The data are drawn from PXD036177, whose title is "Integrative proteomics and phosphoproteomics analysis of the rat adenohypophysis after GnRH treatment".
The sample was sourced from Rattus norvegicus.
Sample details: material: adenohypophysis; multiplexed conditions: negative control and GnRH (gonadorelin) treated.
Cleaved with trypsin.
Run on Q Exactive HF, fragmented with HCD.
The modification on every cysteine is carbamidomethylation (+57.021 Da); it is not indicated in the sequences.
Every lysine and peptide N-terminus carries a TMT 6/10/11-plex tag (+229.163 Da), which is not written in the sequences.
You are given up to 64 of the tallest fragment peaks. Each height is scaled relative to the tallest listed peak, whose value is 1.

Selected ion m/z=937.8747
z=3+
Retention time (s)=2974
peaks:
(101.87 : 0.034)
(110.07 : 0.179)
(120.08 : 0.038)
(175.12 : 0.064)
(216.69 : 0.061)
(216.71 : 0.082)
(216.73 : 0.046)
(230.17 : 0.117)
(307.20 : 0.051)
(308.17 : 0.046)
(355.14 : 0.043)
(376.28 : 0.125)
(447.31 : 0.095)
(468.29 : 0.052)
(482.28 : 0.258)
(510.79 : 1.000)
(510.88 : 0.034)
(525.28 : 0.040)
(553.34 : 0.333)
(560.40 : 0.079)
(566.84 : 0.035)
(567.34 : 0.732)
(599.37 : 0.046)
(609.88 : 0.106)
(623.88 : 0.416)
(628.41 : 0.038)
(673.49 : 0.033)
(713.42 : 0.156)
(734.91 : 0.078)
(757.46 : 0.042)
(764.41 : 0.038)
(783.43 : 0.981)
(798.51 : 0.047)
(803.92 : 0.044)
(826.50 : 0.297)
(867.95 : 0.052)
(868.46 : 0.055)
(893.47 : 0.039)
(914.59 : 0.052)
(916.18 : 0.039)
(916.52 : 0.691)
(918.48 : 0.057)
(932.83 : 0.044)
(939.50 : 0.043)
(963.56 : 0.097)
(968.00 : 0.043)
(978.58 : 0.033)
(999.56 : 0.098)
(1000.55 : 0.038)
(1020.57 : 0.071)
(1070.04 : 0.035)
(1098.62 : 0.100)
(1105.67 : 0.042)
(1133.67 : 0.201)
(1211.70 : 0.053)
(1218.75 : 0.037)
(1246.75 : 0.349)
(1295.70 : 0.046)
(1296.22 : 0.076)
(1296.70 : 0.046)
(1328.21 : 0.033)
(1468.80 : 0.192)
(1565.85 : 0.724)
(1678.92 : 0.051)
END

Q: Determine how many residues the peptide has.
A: 22 residues.

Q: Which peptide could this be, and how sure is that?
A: QQLNIHGLLPPCIVNQEIQVLR
Match probability: 0.90

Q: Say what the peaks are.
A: 110.07 (immonium H); 175.12 (y1); 230.17 (tag ion); 308.17 (IHG internal); 355.14 (PPC internal); 482.28 (b6^2+); 510.79 (b7^2+); 567.34 (b8^2+); 599.37 (b3); 623.88 (b9^2+); 628.41 (y5); 713.42 (b4); 734.91 (y12^2+); 757.46 (y6); 783.43 (y13^2+); 798.51 (a5); 826.50 (b5); 963.56 (b6); 999.56 (y8); 1020.57 (b7); 1098.62 (y9); 1105.67 (a8); 1133.67 (b8); 1211.70 (y10); 1218.75 (a9); 1246.75 (b9); 1468.80 (y12); 1565.85 (y13); 1678.92 (y14)

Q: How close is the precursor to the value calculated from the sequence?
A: The error is +8.2 ppm relative to the theoretical m/z of 937.8670.

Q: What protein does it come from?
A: Malic enzyme (Me1, F1LQQ1), residues 36 to 57.

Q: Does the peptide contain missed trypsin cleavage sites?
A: Missed cleavages: none.

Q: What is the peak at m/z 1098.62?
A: m/z 1098.62 corresponds to y9, i.e. the last 9 residues (VNQEIQVLR), charge 1+.